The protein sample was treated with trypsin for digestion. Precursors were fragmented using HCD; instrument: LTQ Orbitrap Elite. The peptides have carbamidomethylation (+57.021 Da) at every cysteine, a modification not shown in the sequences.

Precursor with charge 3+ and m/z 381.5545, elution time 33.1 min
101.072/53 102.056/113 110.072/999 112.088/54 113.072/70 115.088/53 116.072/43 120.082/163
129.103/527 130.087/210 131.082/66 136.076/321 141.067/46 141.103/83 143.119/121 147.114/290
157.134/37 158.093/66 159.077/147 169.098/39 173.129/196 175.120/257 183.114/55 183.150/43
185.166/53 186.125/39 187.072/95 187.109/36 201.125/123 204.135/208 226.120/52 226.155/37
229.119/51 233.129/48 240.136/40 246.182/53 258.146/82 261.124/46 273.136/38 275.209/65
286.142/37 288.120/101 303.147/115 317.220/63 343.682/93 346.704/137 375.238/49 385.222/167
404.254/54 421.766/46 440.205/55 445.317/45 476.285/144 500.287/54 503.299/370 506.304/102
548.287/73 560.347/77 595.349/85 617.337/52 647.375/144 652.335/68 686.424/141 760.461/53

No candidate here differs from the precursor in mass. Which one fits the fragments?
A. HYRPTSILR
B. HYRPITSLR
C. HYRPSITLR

Final answer: B, HYRPITSLR.

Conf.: 99%
Annotation: y1 at 175.12, y3 at 375.24, y4 at 476.29, y6 at 686.42, y7++ at 421.77, y8++ at 503.30, b3++ at 229.12, y1-NH3 at 158.09, b3-NH3 at 440.21, a2 at 273.14, imm H at 110.07, imm R-NH3 at 112.09, imm Y at 136.08